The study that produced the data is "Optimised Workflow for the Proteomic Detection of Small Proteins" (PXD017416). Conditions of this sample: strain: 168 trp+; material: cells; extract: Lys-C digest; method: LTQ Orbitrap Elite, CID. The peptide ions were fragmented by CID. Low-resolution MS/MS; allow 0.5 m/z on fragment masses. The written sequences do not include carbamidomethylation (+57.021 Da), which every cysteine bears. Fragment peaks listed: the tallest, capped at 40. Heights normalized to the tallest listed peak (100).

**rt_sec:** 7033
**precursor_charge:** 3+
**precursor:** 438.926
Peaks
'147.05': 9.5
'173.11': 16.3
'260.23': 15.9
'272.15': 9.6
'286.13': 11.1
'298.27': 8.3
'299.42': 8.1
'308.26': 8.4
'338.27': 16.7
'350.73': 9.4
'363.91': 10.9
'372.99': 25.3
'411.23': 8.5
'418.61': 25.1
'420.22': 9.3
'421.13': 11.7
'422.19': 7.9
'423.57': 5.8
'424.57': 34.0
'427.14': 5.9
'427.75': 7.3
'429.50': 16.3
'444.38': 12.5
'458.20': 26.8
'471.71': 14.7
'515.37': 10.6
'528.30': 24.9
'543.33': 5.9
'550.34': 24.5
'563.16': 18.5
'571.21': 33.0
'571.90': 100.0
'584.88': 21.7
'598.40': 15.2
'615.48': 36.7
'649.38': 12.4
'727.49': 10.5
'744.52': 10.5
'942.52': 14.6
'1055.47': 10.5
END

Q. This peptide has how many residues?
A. Residues: 12.

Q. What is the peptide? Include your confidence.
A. TAIGDIEK(carb)AILK
Estimated probability: 0.90

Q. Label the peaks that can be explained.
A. 147.05 (y1); 173.11 (b2); 260.23 (y2); 286.13 (b3 or b6++); 308.26 (y5++); 350.73 (b7++); 363.91 (y6-H2O++); 372.99 (y6++); 429.50 (y7++); 444.38 (y4); 458.20 (b5); 471.71 (b9++); 515.37 (y9++); 528.30 (b10++); 543.33 (a6); 571.90 (y10++); 584.88 (b11++); 598.40 (y5-NH3 or y11-H2O++); 615.48 (y5); 727.49 (y6-NH3); 744.52 (y6); 942.52 (b9); 1055.47 (b10)